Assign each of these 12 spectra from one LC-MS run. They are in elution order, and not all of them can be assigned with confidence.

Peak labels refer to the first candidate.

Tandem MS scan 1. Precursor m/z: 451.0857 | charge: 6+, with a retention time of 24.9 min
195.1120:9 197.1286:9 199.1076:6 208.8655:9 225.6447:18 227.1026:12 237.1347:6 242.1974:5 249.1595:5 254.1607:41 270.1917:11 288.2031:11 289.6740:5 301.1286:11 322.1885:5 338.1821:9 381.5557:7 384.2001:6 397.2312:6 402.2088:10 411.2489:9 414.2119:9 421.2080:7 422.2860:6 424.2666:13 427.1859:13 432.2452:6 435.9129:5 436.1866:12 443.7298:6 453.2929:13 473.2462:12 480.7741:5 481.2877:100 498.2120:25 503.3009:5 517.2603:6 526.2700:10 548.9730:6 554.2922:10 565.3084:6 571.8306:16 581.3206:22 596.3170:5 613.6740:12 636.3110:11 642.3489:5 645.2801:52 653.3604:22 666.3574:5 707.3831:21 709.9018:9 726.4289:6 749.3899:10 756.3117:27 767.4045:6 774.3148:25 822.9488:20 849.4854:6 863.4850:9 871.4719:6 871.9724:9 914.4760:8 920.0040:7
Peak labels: 225.6447 is b_4²⁺, 237.1347 is b_2-NH3, 254.1607 is b_2, 381.5557 is y_9³⁺, 411.2489 is y_3, 414.2119 is internal IYH, 421.2080 is internal PPPE, 432.2452 is b_7²⁺, 435.9129 is y_10³⁺, 480.7741 is b_8²⁺, 503.3009 is y_8²⁺, 548.9730 is y_13³⁺, 571.8306 is y_9²⁺, 581.3206 is y_14³⁺, 613.6740 is y_15³⁺, 642.3489 is b_11²⁺, 653.3604 is y_10²⁺, 707.3831 is internal PPVIYH, 709.9018 is y_11²⁺, 726.4289 is b_6, 822.9488 is y_13²⁺, 849.4854 is y_7, 863.4850 is b_7, 871.4719 is y_14²⁺, 871.9724 is y_14²⁺+i, 920.0040 is y_15²⁺
Candidate: RPPVIYHPPPEIYHRPEIVVHR 98%
Likely also present: RASSAYIHFTTDFRK (4+), giving 402.2088 is b_4, 473.2462 is b_5, 565.3084 is y_4, 636.3110 is b_6, 666.3574 is y_5, 749.3899 is b_7, 767.4045 is y_6, 914.4760 is y_7

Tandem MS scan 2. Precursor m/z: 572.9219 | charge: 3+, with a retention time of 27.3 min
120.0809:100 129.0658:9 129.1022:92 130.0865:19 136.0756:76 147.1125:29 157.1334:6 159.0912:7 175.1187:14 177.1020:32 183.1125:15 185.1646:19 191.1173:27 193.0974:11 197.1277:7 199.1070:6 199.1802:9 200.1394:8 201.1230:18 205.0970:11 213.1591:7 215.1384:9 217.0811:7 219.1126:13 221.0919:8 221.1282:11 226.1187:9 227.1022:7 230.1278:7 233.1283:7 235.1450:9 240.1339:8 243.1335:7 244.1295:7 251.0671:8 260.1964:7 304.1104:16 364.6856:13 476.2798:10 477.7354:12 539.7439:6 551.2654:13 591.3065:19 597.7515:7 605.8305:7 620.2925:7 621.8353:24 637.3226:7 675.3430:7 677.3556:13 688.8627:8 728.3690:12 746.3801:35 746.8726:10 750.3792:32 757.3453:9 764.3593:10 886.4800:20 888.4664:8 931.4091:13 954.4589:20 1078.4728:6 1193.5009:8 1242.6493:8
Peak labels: 120.0809 is imm(F), 129.1022 is y_1-H2O, 130.0865 is y_1-NH3, 136.0756 is imm(Y), 147.1125 is y_1, 177.1020 is a_2, 205.0970 is b_2, 539.7439 is y_9²⁺, 620.2925 is y_5, 757.3453 is y_6, 931.4091 is y_8, 1078.4728 is y_9, 1193.5009 is y_10
Candidate: GFGYVDFSSHEESQK 99%

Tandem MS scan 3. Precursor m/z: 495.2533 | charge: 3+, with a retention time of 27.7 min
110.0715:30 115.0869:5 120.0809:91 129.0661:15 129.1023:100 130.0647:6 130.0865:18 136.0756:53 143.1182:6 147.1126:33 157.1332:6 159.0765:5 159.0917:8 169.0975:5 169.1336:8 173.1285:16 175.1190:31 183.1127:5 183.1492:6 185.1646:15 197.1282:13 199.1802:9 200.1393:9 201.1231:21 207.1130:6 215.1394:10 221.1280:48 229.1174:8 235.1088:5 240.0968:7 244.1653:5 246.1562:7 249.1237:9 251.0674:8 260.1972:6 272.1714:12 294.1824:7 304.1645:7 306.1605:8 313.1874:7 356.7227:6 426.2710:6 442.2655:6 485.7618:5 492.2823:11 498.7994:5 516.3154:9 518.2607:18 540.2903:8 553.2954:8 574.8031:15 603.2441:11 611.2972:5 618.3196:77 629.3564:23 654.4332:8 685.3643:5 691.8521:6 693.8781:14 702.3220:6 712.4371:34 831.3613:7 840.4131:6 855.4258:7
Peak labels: 120.0809 is imm(F), 136.0756 is imm(Y), 175.1190 is y_1, 221.1280 is a_2, 249.1237 is b_2, 518.2607 is y_8²⁺, 574.8031 is y_9²⁺, 618.3196 is y_10²⁺, 691.8521 is y_11²⁺, 855.4258 is y_7-NH3
Candidate: TFSLYANVRPC(+57.02)R 90%

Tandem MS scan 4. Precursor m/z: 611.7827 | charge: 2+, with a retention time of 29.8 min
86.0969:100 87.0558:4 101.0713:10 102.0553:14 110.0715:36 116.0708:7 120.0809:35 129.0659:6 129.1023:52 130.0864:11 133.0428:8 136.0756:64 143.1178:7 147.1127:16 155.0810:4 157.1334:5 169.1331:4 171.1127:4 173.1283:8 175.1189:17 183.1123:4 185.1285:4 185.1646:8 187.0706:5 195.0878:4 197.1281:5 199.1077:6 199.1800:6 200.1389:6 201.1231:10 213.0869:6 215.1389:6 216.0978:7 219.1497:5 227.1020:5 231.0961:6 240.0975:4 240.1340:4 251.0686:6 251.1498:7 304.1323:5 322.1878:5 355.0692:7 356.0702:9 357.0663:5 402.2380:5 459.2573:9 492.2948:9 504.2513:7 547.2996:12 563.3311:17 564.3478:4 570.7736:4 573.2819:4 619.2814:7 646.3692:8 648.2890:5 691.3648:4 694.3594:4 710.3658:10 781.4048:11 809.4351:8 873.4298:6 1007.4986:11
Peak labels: 86.0969 is imm(L/I), 101.0713 is internal AG-CO, 102.0553 is a_1, 120.0809 is imm(F), 129.0659 is internal AG, 136.0756 is imm(Y), 143.1178 is internal GI-CO, 171.1127 is internal GI, 175.1189 is y_1, 187.0706 is b_2, 322.1878 is y_2, 492.2948 is y_4, 563.3311 is y_5, 646.3692 is y_6-CH4SO, 710.3658 is y_6, 809.4351 is y_7-CH4SO, 873.4298 is y_7
Candidate: EGYYM(+15.99)AGIFR 99%

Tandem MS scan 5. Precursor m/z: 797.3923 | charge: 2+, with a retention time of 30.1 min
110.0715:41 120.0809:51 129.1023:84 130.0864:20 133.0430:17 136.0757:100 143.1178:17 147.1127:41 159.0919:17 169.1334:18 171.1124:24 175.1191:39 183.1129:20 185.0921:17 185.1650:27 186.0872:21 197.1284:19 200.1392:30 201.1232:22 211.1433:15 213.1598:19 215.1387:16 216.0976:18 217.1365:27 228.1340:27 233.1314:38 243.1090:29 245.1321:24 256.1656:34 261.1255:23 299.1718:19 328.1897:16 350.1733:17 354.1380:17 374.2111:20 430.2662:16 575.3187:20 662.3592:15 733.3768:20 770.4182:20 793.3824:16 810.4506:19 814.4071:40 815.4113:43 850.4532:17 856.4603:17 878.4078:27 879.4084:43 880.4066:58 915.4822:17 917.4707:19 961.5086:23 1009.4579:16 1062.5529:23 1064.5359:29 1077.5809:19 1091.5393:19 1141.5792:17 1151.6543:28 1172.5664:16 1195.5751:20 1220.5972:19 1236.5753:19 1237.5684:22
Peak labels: 129.1023 is y_1-H2O, 130.0864 is y_1-NH3, 147.1127 is y_1, 217.1365 is a_2, 245.1321 is b_2, 733.3768 is y_7, 880.4066 is y_8, 915.4822 is y_9-CH4SO, 1236.5753 is y_12, 1237.5684 is y_12+i
Candidate: MIIEGAVM(+15.99)TGDEAIK 70% / M(+15.99)IIEGAVMTGDEAIK 20%
Same sequence; the site is what is uncertain.

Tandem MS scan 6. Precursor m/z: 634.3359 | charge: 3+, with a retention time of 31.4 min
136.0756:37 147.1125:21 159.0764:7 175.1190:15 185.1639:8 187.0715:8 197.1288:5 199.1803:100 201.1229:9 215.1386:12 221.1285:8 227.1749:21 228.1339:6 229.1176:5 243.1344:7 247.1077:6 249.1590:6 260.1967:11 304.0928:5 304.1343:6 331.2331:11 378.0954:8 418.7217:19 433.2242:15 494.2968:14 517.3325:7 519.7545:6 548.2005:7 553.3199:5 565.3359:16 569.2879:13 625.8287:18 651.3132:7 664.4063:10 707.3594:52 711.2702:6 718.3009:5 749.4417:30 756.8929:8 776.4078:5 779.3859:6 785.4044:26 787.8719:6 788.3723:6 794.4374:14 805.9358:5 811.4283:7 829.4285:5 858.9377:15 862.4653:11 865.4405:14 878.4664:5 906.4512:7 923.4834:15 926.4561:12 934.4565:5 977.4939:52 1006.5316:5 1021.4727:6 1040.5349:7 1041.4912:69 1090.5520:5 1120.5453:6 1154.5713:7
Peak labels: 136.0756 is imm(Y), 147.1125 is y_1, 215.1386 is y_4-NH3²⁺, 260.1967 is y_2, 433.2242 is b_7²⁺, 517.3325 is y_5, 794.4374 is y_7, 865.4405 is b_7, 906.4512 is y_8-NH3, 923.4834 is y_8
Candidate: HKIIEEDIENYASVIK 90%

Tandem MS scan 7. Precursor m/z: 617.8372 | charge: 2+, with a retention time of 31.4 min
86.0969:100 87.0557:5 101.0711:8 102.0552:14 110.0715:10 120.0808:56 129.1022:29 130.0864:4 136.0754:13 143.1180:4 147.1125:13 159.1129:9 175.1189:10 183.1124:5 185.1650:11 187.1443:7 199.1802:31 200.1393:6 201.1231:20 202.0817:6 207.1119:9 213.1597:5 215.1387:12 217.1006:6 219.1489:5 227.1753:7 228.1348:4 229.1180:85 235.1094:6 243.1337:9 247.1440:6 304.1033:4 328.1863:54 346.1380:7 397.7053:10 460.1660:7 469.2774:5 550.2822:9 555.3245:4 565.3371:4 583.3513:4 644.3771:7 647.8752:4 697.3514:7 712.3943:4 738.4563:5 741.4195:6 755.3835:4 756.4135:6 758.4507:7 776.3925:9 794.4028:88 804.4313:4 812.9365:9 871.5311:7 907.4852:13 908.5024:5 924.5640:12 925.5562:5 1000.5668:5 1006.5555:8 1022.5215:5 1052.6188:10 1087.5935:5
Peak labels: 86.0969 is imm(L/I), 102.0552 is imm(E), 120.0808 is imm(F), 129.1022 is y_1-H2O, 130.0864 is y_1-NH3, 147.1125 is y_1, 185.1650 is internal VI-CO, 201.1231 is a_2, 213.1597 is internal VI, 229.1180 is b_2, 328.1863 is b_3, 397.7053 is y_8²⁺, 550.2822 is y_6, 697.3514 is y_7, 776.3925 is y_8-H2O, 794.4028 is y_8, 907.4852 is y_9, 1006.5555 is y_10
Candidate: VEVIPFGTSASK 99%
Likely also present: LINSEEIQSVIRPAGPK (3+), giving 227.1753 is b_2, 469.2774 is y_5, 738.4563 is y_7, 924.5640 is y_9, 1052.6188 is y_10

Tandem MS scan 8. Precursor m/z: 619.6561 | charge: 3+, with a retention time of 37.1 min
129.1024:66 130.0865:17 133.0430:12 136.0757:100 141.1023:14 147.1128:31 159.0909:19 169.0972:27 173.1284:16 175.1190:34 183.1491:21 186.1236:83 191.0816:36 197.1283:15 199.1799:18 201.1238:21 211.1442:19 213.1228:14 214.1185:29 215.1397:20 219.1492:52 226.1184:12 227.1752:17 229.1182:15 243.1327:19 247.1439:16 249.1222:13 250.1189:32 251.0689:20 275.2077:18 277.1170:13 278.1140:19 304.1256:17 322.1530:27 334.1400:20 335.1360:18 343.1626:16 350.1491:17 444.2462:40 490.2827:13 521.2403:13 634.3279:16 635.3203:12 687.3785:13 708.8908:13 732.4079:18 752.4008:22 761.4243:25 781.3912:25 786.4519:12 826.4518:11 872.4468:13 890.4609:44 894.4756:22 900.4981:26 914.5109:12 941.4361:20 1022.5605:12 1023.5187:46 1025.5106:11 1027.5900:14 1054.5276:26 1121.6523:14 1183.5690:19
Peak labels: 136.0757 is imm(Y), 175.1190 is y_1, 186.1236 is y_3-H2O²⁺, 250.1189 is a_2, 278.1140 is b_2, 335.1360 is b_3, 941.4361 is y_8, 1054.5276 is y_9, 1183.5690 is y_10
Candidate: NYGLLLELDENGHITR 90%

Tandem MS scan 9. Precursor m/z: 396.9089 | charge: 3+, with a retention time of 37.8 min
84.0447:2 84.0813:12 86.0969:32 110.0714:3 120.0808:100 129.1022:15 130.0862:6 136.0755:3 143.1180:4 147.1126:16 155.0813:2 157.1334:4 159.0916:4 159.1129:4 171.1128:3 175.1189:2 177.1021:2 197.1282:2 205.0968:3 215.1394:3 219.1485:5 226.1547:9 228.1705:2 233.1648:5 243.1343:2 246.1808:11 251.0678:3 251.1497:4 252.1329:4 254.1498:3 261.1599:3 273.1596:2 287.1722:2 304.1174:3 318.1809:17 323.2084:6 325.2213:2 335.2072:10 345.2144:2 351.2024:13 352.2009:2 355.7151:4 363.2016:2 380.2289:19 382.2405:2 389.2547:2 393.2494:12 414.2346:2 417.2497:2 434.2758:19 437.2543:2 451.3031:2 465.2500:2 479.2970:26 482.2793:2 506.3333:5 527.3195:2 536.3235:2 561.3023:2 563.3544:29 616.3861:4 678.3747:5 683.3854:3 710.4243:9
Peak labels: 84.0813 is imm(K-NH3), 86.0969 is imm(L/I), 120.0808 is imm(F), 129.1022 is y_1-H2O, 130.0862 is y_1-NH3, 143.1180 is internal GL-CO, 147.1126 is y_1, 155.0813 is internal PG, 171.1128 is internal GL, 177.1021 is internal FG-CO, 197.1282 is y_3²⁺, 205.0968 is internal FG, 226.1547 is b_2, 228.1705 is y_2-H2O, 233.1648 is internal LF-CO, 246.1808 is y_2, 252.1329 is internal PPG, 254.1498 is internal PGV, 261.1599 is internal LF, 318.1809 is internal FGL, 323.2084 is b_3, 351.2024 is internal PPGV, 355.7151 is y_6²⁺, 363.2016 is b_4-NH3, 380.2289 is b_4, 393.2494 is y_3, 417.2497 is internal VFGL, 451.3031 is a_5, 465.2500 is internal FGLF, 479.2970 is b_5, 506.3333 is y_4, 563.3544 is y_5, 683.3854 is b_7, 710.4243 is y_6
Candidate: KPPGVFGLFVK 99%

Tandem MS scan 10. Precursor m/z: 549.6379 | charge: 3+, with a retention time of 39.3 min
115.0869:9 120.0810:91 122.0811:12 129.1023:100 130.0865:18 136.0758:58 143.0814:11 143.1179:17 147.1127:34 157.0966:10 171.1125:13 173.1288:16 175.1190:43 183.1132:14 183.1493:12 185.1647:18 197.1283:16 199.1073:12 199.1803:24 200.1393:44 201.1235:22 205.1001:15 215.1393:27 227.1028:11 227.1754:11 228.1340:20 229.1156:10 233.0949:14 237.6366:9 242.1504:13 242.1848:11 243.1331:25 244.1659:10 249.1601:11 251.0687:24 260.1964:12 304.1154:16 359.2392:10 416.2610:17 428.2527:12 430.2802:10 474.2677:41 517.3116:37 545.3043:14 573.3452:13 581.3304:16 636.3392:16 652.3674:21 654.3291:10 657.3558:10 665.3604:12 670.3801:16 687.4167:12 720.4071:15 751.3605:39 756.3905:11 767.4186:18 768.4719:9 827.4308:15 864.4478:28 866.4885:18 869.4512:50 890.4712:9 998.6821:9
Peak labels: 120.0810 is imm(F), 129.1023 is y_1-H2O, 130.0865 is y_1-NH3, 147.1127 is y_1, 215.1393 is a_2, 242.1848 is y_2-H2O, 243.1331 is b_2, 260.1964 is y_2, 428.2527 is internal IKDA, 581.3304 is b_5-H2O, 636.3392 is y_5, 652.3674 is b_6-H2O, 670.3801 is b_6, 751.3605 is y_6, 864.4478 is y_7
Candidate: ELIKDAILDNDFLK 99%

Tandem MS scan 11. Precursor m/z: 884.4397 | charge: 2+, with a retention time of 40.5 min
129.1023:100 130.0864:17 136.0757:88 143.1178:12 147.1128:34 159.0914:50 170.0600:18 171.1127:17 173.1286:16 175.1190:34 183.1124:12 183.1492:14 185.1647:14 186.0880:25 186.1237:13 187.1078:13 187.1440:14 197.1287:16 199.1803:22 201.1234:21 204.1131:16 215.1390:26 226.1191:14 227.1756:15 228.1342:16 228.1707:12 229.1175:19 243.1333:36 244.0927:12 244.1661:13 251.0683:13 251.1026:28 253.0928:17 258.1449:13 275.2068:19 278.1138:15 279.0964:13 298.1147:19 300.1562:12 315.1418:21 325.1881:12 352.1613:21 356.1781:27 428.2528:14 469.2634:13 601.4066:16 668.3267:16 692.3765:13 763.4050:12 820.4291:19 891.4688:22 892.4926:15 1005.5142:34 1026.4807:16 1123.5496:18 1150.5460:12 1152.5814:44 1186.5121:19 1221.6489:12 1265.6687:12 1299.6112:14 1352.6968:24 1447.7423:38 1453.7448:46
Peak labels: 159.0914 is imm(W), 175.1190 is y_1, 315.1418 is b_2, 692.3765 is y_5, 820.4291 is y_6, 891.4688 is y_7, 1005.5142 is y_8, 1152.5814 is y_9, 1265.6687 is y_10, 1352.6968 is y_11, 1453.7448 is y_12
Candidate: WQTSLFNAQFQIER 99%

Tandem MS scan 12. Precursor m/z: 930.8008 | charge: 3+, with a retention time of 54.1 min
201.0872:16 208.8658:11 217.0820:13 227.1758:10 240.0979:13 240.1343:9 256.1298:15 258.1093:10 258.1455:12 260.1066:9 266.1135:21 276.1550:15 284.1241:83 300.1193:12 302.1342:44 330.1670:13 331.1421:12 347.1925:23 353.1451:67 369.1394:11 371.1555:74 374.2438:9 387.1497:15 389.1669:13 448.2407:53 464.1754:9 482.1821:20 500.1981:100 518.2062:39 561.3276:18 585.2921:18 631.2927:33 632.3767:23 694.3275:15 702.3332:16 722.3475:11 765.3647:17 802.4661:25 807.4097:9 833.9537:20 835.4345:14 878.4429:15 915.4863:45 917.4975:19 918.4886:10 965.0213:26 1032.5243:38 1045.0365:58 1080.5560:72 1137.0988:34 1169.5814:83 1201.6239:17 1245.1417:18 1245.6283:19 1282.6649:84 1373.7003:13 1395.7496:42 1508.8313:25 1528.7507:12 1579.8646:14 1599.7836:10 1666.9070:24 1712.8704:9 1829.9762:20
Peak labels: 201.0872 is b_2, 217.0820 is internal SE, 227.1758 is internal LI, 258.1455 is y_2-H2O, 260.1066 is internal C(+57.02)V, 276.1550 is y_2, 284.1241 is b_3-H2O, 302.1342 is b_3, 330.1670 is y_3-NH3, 331.1421 is internal AC(+57.02)V, 347.1925 is y_3, 371.1555 is b_4-H2O, 389.1669 is b_4, 448.2407 is y_4, 500.1981 is b_5-H2O, 518.2062 is b_5, 561.3276 is y_5, 585.2921 is y_11²⁺, 631.2927 is b_6, 702.3332 is b_7, 802.4661 is y_8, 833.9537 is y_16²⁺, 915.4863 is y_17²⁺, 917.4975 is y_9, 965.0213 is y_18²⁺, 1032.5243 is y_10, 1045.0365 is y_19²⁺, 1080.5560 is y_20²⁺, 1137.0988 is y_21²⁺, 1169.5814 is y_11, 1201.6239 is y_22²⁺, 1245.1417 is y_23²⁺, 1282.6649 is y_12, 1395.7496 is y_13, 1508.8313 is y_14, 1579.8646 is y_15, 1666.9070 is y_16, 1829.9762 is y_17
Candidate: (+42.01)-ASTSELAC(+57.02)VYSALILHDDGIAITAEK 99%

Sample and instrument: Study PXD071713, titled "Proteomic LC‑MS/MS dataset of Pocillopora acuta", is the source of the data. The sample was sourced from Pocillopora acuta. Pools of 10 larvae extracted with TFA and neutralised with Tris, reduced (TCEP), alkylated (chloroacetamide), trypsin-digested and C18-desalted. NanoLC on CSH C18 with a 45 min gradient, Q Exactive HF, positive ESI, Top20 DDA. The sample: material: whole larvae (pool of 10); time: stage 4 settler. The sample was digested using trypsin. Note that the data were acquired on Q Exactive HF with HCD fragmentation.